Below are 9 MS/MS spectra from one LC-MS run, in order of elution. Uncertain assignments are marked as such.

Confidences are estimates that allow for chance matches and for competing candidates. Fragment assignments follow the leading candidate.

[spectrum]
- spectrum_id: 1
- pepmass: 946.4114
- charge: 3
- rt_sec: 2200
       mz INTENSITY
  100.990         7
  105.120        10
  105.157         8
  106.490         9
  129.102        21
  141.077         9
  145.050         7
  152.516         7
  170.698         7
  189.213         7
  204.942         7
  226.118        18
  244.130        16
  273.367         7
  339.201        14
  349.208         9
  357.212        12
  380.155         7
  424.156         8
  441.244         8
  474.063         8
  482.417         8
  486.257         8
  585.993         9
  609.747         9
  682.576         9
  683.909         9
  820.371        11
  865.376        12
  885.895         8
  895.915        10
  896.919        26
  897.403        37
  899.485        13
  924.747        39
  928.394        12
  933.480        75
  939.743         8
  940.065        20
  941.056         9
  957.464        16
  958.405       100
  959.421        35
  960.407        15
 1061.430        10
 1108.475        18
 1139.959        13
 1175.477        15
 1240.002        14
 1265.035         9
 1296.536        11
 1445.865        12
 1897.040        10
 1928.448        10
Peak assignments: y3 +TTK (349.21), y20²⁺ (1139.96), y21²⁺ +A (1175.48), y22²⁺ +E (1240.00), y23²⁺ +L (1296.54), b2 +DK (244.13), b3 +L (357.21), b4 +E (486.26), b9 (959.42), y1-H2O (129.10), b2-H2O (226.12), b3-H2O (339.20), parent-H2O³⁺ (939.74), parent-NH3³⁺ (940.07)
Top candidate: DKLEAASDEQREHEAM(ox)DADEAETTK via the M+2 peak
Estimated confidence: 85%
Elemental formula: C112H179N33O51S | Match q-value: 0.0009

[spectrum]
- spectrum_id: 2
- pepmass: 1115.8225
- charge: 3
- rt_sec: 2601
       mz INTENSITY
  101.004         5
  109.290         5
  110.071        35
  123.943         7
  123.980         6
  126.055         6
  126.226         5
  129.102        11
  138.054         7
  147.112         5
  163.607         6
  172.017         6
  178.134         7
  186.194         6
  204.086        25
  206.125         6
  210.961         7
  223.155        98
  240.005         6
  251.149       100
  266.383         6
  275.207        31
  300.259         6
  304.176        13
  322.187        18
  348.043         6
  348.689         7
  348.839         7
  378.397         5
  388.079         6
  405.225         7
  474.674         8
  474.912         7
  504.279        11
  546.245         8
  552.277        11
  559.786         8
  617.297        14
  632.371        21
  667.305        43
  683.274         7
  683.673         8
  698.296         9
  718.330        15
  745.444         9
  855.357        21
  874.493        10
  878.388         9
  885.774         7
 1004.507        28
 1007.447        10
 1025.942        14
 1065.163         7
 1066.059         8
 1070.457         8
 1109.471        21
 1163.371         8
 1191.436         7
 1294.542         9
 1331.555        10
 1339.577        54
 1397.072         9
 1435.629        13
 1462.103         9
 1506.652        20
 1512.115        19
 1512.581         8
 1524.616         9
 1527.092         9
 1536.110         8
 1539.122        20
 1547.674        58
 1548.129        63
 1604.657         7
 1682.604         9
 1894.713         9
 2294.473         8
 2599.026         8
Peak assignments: y1 +K (147.11), y2 +K (275.21), y4 +ND (504.28), y5 +K (632.37), y6 +I (745.44), y7 +E (874.49), y9²⁺ +ED (559.79), y10²⁺ +D (617.30), y12 +SD (1435.63), y12²⁺ (718.33), y18²⁺ (1025.94), y24²⁺ (1339.58), y25²⁺ +D (1397.07), y27²⁺ +TE (1512.12), y28²⁺ +A (1547.67), b2 +HI (251.15), b3 +A (322.19), b5 +TE (552.28), b6 +D (667.31), b8 +PN (878.39), b9 +E (1007.45), b12 +TAD (1294.54), b13²⁺ +T (698.30), b14 +E (1524.62), b16²⁺ +NA (855.36), y1-H2O (129.10), y28-NH3²⁺ (1539.12), b3-H2O (304.18), b4-H2O (405.23), b10-NH3²⁺ (546.25), b14-H2O (1506.65), b28-NH3²⁺ (1527.09), a2 (223.16), parent-H2O³⁺ (1109.47), imm(H) (110.07)
Top candidate: HIATEDPNETADTENAEASDDEDEIKNDKK via the M+1 peak
Estimated confidence: 99%
Elemental formula: C134H210N38O62 | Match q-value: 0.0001

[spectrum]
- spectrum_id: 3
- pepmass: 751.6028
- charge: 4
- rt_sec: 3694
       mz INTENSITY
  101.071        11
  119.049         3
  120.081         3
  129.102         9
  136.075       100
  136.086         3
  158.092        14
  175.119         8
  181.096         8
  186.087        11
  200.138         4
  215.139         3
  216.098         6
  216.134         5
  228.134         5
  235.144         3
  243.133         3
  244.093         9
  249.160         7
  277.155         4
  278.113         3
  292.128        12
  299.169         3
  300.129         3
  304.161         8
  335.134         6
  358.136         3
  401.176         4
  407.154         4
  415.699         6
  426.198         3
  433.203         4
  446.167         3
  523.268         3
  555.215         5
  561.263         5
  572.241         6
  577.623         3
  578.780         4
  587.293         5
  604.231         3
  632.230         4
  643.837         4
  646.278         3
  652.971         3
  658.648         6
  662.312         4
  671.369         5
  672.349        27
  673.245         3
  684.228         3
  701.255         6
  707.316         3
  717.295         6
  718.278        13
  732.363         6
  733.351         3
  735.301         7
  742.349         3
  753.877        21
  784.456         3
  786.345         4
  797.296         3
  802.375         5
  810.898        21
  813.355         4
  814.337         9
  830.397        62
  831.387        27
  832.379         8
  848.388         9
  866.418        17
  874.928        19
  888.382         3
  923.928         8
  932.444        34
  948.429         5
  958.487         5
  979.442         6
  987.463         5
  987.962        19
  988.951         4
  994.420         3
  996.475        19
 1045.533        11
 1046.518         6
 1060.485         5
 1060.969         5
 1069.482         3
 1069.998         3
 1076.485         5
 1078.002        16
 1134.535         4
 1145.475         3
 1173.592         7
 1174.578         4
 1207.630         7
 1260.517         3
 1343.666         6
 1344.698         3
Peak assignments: y1 +R (175.12), y2 +E (304.16), y3 +E (433.20), y4 +Q (561.26), y5 +T (662.31), y6 +A (733.35), y7 +P (830.40), y7²⁺ (415.70), y8 +K (958.49), y9 +S (1045.53), y9²⁺ (523.27), y10 +Q (1173.59), y10²⁺ (587.29), y11²⁺ +L (643.84), y12²⁺ +G (672.35), y13²⁺ +Y (753.88), y14²⁺ +N (810.90), y15²⁺ +Q (874.93), y16²⁺ +D (932.44), y17²⁺ +Q (996.48), y18²⁺ +Y (1078.00), y19²⁺ +L (1134.54), b2 +NA (186.09), b3 +N (300.13), b4 +T (401.18), b6 +NG (572.24), b7 +Y (735.30), b8 +L (848.39), y10-NH3²⁺ (578.78), y14-NH3²⁺ (802.38), y15-NH3²⁺ (866.42), y16-NH3²⁺ (923.93), y17-H2O²⁺ (987.46), y17-NH3²⁺ (987.96), y18-NH3²⁺ (1069.48), b6-NH3 (555.22), b7-H2O (717.30), b7-NH3 (718.28), b9-NH3 (994.42), a2 (158.09), int NT (216.10), int SK (216.13), int QD (244.09), int YL-CO (249.16), int YL (277.16), int NY (278.11), int YQ (292.13), int GLQ (299.17), int NGY (335.13), int DQN (358.14), int YQD (407.15), imm(Q) (101.07), imm(Y) (136.08)
Top candidate: NANTNGYLYQDQNYGLQSKPATQEER via the M+1 peak
Estimated confidence: 99%
Elemental formula: C127H192N38O47 | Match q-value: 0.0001

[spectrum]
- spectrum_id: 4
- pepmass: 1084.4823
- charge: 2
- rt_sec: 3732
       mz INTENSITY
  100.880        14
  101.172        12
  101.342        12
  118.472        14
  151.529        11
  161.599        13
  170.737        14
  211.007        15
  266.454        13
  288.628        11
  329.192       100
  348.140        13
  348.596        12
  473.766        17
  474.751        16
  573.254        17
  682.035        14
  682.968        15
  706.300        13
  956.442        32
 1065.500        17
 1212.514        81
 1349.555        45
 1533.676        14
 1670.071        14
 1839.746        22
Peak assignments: y3 +GPR (329.19), y5 +EN(deam) (573.25), y10 (1212.51), y11 +H (1349.56), y13 +AI (1533.68), b7 (706.30), b9 +IH (956.44), b16 (1839.75)
Top candidate: TTETAMAIHPTYYDEN(deam)GPR
Estimated confidence: 90%
Elemental formula: C93H138N24O34S | Error: -1.3 ppm | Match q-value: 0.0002

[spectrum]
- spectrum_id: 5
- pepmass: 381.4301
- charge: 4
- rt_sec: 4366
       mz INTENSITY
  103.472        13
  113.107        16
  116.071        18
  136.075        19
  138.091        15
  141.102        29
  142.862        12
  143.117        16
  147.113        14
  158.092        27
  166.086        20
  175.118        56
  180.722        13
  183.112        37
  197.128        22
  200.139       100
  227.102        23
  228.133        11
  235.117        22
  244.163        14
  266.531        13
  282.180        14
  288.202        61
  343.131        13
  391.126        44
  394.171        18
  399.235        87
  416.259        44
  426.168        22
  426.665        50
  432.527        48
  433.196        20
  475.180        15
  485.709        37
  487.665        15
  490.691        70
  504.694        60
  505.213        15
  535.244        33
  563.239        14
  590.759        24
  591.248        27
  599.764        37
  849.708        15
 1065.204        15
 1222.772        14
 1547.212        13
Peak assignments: y1 +R (175.12), y2 +L (288.20), y3 +Q (416.26), y8²⁺ (485.71), y9²⁺ +V (535.24), y10²⁺ +E (599.76), b2 +NL (228.13), y1-NH3 (158.09), y3-NH3 (399.24), y10-H2O²⁺ (590.76), y10-NH3²⁺ (591.25), a2 (200.14), int PE (227.10)
Top candidate: NLPEVAGC(cam)EVQLR with a calcium ion in place of two protons (+37.947 Da); the site is not settled
Estimated confidence: 90%

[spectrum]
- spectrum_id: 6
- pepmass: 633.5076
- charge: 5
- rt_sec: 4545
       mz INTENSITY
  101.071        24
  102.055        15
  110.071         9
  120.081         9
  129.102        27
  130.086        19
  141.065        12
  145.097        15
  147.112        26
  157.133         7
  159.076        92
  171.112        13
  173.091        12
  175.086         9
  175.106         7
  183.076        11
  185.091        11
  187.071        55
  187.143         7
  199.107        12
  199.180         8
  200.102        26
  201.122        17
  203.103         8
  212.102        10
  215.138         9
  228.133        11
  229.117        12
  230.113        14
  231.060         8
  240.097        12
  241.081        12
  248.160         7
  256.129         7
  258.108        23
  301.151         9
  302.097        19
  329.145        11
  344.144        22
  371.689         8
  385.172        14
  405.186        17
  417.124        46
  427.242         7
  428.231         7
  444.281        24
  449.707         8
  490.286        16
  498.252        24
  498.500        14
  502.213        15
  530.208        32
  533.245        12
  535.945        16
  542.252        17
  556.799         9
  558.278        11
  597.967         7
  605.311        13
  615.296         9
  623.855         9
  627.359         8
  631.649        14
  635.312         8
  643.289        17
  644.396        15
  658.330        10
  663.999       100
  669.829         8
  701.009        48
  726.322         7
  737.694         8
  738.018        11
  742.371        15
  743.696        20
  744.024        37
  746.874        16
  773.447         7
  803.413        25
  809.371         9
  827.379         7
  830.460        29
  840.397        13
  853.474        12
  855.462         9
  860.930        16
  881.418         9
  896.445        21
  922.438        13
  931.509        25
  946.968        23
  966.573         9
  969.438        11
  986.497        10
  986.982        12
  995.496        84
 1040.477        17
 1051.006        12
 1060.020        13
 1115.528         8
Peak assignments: y1 +K (147.11), y4 +TLE (490.29), y5 +D (605.31), y6 +H (742.37), y6²⁺ (371.69), y7 +L (855.46), y7²⁺ (428.23), y9²⁺ +KE (556.80), y12²⁺ +HQD (746.87), y12³⁺ (498.25), y13²⁺ +L (803.41), y13³⁺ (535.95), y14²⁺ +D (860.93), y15²⁺ +A (896.45), y15³⁺ (597.97), y16²⁺ +T (946.97), y16³⁺ (631.65), y17²⁺ +P (995.50), y17³⁺ (664.00), y18²⁺ +E (1060.02), b2 +DA (187.07), b3 +D (302.10), b4 +D (417.12), b5 +I (530.21), b6 +L (643.29), y1-H2O (129.10), y1-NH3 (130.09), y11-NH3²⁺ (669.83), y17-H2O²⁺ (986.50), y17-NH3²⁺ (986.98), y18-H2O²⁺ (1051.01), y19-NH3²⁺ (1115.53), b7-H2O (726.32), b8-H2O (827.38), a2 (159.08), a5 (502.21), a6 (615.30), int TA-CO (145.10), int PT-CO (171.11), int TA (173.09), int TT-CO (175.11), int TT-H2O (185.09), int LT-CO (187.14), int PT (199.11), int AQ (200.10), int DI-CO (201.12), int TT (203.10), int LT (215.14), int DI (229.12), int QE-CO (230.11), int DD (231.06), int QE-H2O (240.10), int QE (258.11), int TAQ (301.15), int AQE (329.15), int DDI (344.14), int PTAD (385.17), int PTADLH (635.31), imm(Q) (101.07), imm(E) (102.06), imm(H) (110.07)
Top candidate: DADDILTTAQEPTADLHQDKELHDTLEK via the M+1 peak
Estimated confidence: 98%
Elemental formula: C133H212N36O53 | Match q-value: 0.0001

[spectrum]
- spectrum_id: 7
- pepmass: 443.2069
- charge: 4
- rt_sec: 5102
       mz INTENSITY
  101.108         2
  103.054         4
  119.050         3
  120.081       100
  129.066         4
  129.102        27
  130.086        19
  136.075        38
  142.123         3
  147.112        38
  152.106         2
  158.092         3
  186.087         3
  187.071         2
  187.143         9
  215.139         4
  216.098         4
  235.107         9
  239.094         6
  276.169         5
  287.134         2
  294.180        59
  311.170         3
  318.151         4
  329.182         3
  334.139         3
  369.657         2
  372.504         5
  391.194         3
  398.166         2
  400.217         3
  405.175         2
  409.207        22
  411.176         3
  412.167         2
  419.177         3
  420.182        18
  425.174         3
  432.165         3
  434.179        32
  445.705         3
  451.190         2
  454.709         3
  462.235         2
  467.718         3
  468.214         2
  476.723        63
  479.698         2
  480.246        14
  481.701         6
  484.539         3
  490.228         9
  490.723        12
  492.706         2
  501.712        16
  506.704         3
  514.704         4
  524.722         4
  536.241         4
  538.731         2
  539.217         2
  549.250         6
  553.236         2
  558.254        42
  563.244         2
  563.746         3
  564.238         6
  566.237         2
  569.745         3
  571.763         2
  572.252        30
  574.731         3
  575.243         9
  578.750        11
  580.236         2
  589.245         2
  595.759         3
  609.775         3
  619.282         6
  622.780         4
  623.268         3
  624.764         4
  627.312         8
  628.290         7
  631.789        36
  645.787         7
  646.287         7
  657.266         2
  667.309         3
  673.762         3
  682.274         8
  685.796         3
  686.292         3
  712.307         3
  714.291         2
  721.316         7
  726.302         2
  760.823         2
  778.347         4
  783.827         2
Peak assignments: none made
Top candidate: no reliable match

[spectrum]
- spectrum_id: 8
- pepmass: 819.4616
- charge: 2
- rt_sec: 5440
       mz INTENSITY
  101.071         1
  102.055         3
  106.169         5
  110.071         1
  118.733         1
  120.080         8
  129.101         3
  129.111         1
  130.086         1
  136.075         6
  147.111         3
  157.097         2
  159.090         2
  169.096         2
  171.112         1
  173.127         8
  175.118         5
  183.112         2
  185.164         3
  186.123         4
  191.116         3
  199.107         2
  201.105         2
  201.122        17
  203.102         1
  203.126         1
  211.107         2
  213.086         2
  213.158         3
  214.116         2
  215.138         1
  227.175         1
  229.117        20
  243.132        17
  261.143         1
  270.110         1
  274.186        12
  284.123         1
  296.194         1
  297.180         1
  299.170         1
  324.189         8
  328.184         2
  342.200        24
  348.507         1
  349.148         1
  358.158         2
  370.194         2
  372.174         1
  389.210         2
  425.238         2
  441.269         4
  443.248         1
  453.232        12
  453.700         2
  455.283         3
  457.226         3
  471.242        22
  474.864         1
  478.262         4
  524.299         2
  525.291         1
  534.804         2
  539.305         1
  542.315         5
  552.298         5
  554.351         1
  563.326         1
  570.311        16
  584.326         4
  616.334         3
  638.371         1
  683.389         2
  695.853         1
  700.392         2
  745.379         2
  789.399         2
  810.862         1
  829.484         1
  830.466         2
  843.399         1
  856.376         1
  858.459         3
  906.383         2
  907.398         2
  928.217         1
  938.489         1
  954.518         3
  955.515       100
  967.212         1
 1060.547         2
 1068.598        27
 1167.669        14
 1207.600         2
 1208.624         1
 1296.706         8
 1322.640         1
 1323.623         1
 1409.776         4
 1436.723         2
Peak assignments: y1 +R (175.12), y2 +V (274.19), y3 +D (389.21), y5 +LN (616.33), y6 +Q(deam) (745.38), y7 +L (858.46), y8 +P (955.52), y8²⁺ (478.26), y9 +I (1068.60), y9²⁺ (534.80), y10 +V (1167.67), y11 +E (1296.71), b2 +EV (229.12), b3 +L (342.20), b4 +E (471.24), b5 +V (570.31), b6 +I (683.39), y8-NH3 (938.49), b2-H2O (211.11), b3-H2O (324.19), b4-H2O (453.23), b5-H2O (552.30), a1 (102.06), a2 (201.12), a4 (443.25), a5 (542.32), int VL-CO (185.16), int VL (213.16), int LE-CO (215.14), int LE (243.13), int VLEV (441.27), int LEVI (455.28)
Top candidate: EVLEVIPLQ(deam)LNDVR
Estimated confidence: 85%
Alternative assignments: EVLEVIPLQLN(deam)DVR (prob. 10%)
Elemental formula: C73H124N18O24 | Error: +3.1 ppm | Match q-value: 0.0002

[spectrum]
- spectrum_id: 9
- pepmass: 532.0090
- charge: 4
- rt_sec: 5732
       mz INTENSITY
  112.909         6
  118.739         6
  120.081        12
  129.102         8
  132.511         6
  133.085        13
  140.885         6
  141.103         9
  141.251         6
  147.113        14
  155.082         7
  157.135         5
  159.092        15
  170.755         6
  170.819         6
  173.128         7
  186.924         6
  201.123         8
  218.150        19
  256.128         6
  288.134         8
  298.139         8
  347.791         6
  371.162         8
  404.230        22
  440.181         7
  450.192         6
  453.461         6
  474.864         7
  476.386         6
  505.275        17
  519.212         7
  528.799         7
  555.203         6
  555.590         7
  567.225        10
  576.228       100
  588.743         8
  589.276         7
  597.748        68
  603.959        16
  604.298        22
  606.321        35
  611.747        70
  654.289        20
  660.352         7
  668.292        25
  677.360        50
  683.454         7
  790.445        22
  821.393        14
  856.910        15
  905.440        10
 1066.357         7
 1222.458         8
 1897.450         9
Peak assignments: y1 +K (147.11), y2 +A (218.15), y3 +W (404.23), y4 +T (505.28), y5 +T (606.32), y6 +A (677.36), y7 +L (790.45), y15²⁺ (821.39), y16²⁺ +A (856.91), y17²⁺ +P (905.44), b2 +LS (201.12), y1-H2O (129.10), b3-H2O (298.14), a2 (173.13), int PAS (256.13), imm(W) (159.09)
Top candidate: LSDPASDEALNALLATTWAK plus a calcium ion in place of two protons (+37.947 Da), site not determined
Estimated confidence: 90%

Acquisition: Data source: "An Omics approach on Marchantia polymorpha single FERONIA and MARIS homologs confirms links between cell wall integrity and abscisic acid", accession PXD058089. In terms of species, the sample is from Marchantia polymorpha. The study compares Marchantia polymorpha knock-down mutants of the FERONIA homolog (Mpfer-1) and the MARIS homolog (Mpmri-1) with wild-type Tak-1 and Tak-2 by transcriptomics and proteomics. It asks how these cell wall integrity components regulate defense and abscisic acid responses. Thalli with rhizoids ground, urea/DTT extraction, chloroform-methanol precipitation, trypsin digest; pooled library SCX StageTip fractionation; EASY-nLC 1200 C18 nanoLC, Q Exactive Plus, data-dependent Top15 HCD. Sample details: run type: fraction series; material: thallus with rhizoids; pooled conditions: Tak-1, Tak-2, Mpfer-1, Mpmri-1; extract: strong cation exchange fractionation; fraction: SCX fraction 6. The proteins were cleaved with trypsin. Mass spectrometer Q Exactive Plus, fragmentation HCD.